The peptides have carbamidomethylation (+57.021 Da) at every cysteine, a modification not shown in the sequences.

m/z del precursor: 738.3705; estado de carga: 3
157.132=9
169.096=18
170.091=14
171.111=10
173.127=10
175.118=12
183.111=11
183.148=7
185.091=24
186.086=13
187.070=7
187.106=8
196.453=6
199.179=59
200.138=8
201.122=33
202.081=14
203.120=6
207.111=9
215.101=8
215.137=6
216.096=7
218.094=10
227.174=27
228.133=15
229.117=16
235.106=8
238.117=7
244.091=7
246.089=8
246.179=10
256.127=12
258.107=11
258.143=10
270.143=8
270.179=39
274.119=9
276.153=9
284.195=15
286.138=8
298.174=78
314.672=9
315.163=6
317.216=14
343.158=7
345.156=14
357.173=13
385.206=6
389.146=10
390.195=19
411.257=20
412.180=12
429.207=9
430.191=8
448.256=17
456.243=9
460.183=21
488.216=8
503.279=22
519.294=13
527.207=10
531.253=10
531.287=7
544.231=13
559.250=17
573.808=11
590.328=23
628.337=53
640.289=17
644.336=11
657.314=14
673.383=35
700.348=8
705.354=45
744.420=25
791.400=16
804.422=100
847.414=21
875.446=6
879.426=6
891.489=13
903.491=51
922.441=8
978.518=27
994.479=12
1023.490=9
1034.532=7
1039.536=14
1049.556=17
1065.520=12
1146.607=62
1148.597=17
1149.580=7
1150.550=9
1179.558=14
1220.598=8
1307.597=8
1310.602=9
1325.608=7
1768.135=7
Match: IIGVDSDFFANMVVDAAMAVK - 0.99
Modifications: none
Matched intensity: 35%
Backbone bonds with an ion: 15 of 20
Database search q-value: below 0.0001
Measured neutral mass: 2212.090 Da
Residues whose order the peaks leave open: V4-D7, V20-K21
Explained peaks: a2 (199.179); b2 (227.174); y2 (246.179); DAA internal (258.107); IGV internal (270.179); AAM internal (274.119); b3 (284.195); VDA internal (286.138); y3 (317.216); NMV internal (345.156); VDAA internal (357.173); IGVD internal (385.206); DAAM internal (389.146); y4 (448.256); y5 (519.294); y6 (590.328); b7 (700.348); y7 (705.354); y8 (804.422); b8 (847.414); y9 (903.491); b9 (994.479); y10 (1034.532); b10 (1065.520); b11 (1179.558); b12 (1310.602)
Probable second peptide in the scan: DLYANTVLSGGTTMYPGIADR (3+, m/z 739.03): y1 (175.118); b2 (229.117); y5 (531.287); y6 (628.337); y7 (791.400); y8 (922.441); y9 (1023.490); y13 (1325.608)

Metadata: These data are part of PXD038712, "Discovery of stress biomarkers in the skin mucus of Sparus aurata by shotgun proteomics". The sample is from Sparus aurata. Sample details: material: skin mucus; treatment: hypoxia. Proteolysis: trypsin. Which instrument? Q Exactive.